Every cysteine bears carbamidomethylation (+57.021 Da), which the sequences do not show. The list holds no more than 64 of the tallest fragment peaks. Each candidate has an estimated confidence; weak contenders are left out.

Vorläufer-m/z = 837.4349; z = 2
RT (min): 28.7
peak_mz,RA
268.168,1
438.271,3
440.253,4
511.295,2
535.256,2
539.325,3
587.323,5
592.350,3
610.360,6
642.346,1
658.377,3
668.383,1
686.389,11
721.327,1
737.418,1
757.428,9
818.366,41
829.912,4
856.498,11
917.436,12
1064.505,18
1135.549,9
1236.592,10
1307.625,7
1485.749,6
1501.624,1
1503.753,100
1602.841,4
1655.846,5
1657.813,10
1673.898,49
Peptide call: AVPVATAFVPADGTDSR [99%]
Modified residues: none | Elemental formula: C73H116N20O25 | Error: +7.9 ppm | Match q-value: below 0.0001 | Residues the ladder does not order: A11-D12, G13-R17
Fragment matches: b3 at 268.168 | b5 at 438.271 | int. PVATA at 440.253 | y5 at 535.256 | b6 at 539.325 | int. PVATAF at 587.323 | b7-H2O at 592.350 | b7 at 610.360 | y7 at 721.327 | b8 at 757.428 | y8 at 818.366 | b9 at 856.498 | y9 at 917.436 | y10 at 1064.505 | y11 at 1135.549 | y12 at 1236.592 | y13 at 1307.625 | y15-H2O at 1485.749 | y15 at 1503.753 | y16 at 1602.841

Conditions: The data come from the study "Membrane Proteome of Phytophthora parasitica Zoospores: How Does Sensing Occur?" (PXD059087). The material is from Phytophthora nicotianae. Sample details: material: zoospore flagella membrane fraction; time: zoospore stage; medium: V8 liquid medium, then 2% water agar for 7 days, zoospores released in water; extract: membrane-enriched (Mem-PER), SDS-PAGE gel band in-gel tryptic digest. For digestion, trypsin was used. The mass spectrometer was timsTOF Pro.